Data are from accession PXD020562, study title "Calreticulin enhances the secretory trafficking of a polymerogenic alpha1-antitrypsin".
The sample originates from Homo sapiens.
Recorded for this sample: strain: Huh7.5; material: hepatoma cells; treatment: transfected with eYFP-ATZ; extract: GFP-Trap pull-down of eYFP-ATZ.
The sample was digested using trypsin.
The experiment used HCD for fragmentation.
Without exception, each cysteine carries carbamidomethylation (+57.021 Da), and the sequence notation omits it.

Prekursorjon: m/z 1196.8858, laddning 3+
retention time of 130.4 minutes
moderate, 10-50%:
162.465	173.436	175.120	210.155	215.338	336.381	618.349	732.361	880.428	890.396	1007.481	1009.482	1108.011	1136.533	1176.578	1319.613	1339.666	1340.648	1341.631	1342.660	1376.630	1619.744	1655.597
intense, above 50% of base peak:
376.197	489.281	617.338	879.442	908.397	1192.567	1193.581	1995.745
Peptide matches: {"KENSSSSSTPLSNGPLNGDVDYFGQQFDQISNR": 0.90}
Mods: none; Calculated monoisotopic mass: 3587.6401 Da; Matched intensity: 59%; Cleavages seen: 12 of 32; Protein: Disabled homolog 2 (DAB2, P98082); Protein positions: 321-353; Neutral mass: 3587.636 Da; Residues whose order the peaks leave open: K1-T9, P10-N13, P15-Y22, G24-Q25, S31-N32
Fragment matches: y3 (376.197); b9 (908.397); y10 M+1 (1193.581); y10 (1192.567); y5 (617.338); y7 (879.442); y4 (489.281); y8 (1007.481); y11 (1339.666); b9-H2O (890.396); y6 (732.361); y1 (175.120); b14 (1376.630); b13 (1319.613)